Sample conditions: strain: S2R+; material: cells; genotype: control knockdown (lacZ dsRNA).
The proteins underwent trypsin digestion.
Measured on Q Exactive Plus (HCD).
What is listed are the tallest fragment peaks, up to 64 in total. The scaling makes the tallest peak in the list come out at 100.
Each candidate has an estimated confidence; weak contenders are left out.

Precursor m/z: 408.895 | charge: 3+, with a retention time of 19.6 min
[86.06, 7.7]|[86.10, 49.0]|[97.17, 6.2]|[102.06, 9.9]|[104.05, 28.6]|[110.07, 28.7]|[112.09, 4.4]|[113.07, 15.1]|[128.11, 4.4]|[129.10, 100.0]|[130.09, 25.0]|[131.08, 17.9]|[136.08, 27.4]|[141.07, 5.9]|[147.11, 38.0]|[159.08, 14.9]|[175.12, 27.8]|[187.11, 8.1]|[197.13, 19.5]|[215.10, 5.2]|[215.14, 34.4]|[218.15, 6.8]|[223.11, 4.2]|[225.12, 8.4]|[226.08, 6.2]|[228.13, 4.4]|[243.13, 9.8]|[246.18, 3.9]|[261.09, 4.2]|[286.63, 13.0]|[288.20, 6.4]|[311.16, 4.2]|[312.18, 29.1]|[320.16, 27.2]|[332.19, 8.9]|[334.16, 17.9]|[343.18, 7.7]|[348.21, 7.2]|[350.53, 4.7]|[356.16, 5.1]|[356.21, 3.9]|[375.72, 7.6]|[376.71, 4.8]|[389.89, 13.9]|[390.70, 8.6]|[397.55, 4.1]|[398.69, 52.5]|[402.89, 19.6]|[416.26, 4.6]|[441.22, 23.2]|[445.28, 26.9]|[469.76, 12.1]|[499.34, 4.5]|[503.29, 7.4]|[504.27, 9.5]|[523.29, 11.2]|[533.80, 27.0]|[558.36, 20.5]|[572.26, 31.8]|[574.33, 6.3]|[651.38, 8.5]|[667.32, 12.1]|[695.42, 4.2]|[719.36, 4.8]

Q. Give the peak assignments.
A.
y1 +K	147.11
y2 +A	218.15
y3 +N	332.19
y4 +L	445.28
y5 +I	558.36
y6 +H	695.42
y6++	348.21
y8++ +NE	469.76
y9++ +K	533.80
y9+++	356.21
y10+++ +T	389.89
b2 +GT	159.08
b6	667.32
b6++	334.16
b7++ +I	390.70
b9++ +LN	504.27
y1-H2O	129.10
y1-NH3	130.09
b2-H2O	141.07
a2	131.08
p-H2O+++	402.89
Imm-L/I	86.10
Imm-E	102.06
Imm-H	110.07

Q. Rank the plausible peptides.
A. GTKNEHILNAK (confidence 99%)